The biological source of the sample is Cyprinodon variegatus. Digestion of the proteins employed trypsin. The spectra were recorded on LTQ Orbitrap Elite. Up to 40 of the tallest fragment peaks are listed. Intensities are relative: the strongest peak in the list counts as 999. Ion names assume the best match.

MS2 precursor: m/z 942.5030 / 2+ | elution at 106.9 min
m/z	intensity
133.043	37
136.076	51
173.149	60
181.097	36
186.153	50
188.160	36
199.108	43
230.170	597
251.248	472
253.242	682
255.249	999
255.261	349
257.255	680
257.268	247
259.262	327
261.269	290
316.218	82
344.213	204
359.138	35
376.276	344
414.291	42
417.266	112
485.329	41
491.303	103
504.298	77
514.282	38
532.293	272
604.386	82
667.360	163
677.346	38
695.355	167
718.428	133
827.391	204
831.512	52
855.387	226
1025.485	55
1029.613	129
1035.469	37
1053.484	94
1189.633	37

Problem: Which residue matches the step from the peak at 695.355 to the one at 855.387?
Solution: Subtraction gives 160.032, which matches the residue mass of cysteine (C) with carbamidomethylation (160.031).

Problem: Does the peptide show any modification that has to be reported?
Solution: Yes, it carries a TMT 6/10/11-plex tag on the N-terminus, carbamidomethylation on C5 and a TMT 6/10/11-plex tag on K12.

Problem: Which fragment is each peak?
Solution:
y1	376.276
y2	491.303
y3	604.386
y4	718.428
y5	831.512
y7	1029.613
y8	1189.633
b1	344.213
b3	532.293
b4	695.355
b5	855.387
b7	1053.484
b3-H2O	514.282
b4-H2O	677.346
b7-H2O	1035.469
a1	316.218
a2	417.266
a3	504.298
a4	667.360
a5	827.391
a7	1025.485
C(cam)PT internal	359.138
C(cam) immonium	133.043
Y immonium	136.076
tag ion	230.170

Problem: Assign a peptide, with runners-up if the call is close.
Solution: (tmt)-NTSYC(cam)PTINLDK(tmt)
Assignment confidence: secure